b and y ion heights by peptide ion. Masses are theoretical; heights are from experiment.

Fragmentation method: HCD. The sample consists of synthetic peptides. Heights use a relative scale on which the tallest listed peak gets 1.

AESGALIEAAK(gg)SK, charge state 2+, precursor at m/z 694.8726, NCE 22
147.1128 -> 0.05 y1
201.0870 -> 0.19 b2
234.1448 -> 0.20 y2
288.1190 -> 0.07 b3
345.1405 -> 0.04 b4
416.1776 -> 0.31 b5
476.2827 -> 0.23 y3
487.2875 -> 0.03 y8^2
522.8060 -> 0.03 y9^2
529.2617 -> 0.43 b6
547.3198 -> 0.25 y4
551.3168 -> 0.08 y10^2
594.8328 -> 0.56 y11^2
618.3569 -> 0.34 y5
642.3457 -> 0.35 b7
659.3541 -> 0.05 y12^2
747.3995 -> 1.00 y6
771.3883 -> 0.14 b8
842.4254 -> 0.12 b9
860.4836 -> 0.96 y7
913.4625 -> 0.08 b10
973.5677 -> 0.59 y8
1044.6047 -> 0.09 y9
1101.6262 -> 0.12 y10
1155.6005 -> 0.14 b11
1188.6583 -> 0.25 y11
1242.6324 -> 0.05 b12

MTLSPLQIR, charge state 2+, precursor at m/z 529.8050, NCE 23
175.1190 -> 0.04 y1
233.0954 -> 0.59 b2
288.2030 -> 0.05 y2
313.7029 -> 0.19 y5^2
346.1795 -> 0.12 b3
357.2189 -> 0.05 y6^2
413.7609 -> 0.15 y7^2
416.2616 -> 0.03 y3
433.2115 -> 0.36 b4
464.2847 -> 0.09 y8^2
529.3456 -> 0.02 y4
626.3984 -> 1.00 y5
713.4304 -> 0.76 y6
771.4069 -> 0.01 b7
826.5145 -> 0.70 y7
884.4910 -> 0.01 b8
927.5622 -> 0.17 y8

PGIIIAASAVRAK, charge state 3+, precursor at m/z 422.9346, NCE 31
155.0815 -> 0.61 b2
218.1499 -> 0.03 y2
268.1656 -> 0.56 b3
316.1979 -> 0.10 y6^2
351.7165 -> 0.19 y7^2
381.2496 -> 0.60 b4
387.2350 -> 0.20 y8^2
443.7771 -> 0.23 y9^2
494.3337 -> 0.28 b5
500.3191 -> 0.17 y10^2
544.3566 -> 0.15 y5
556.8611 -> 0.05 y11^2
565.3708 -> 0.13 b6
585.3719 -> 0.16 y12^2
631.3886 -> 0.60 y6
702.4257 -> 0.76 y7
773.4628 -> 1.00 y8
886.5469 -> 0.37 y9
999.6309 -> 0.07 y10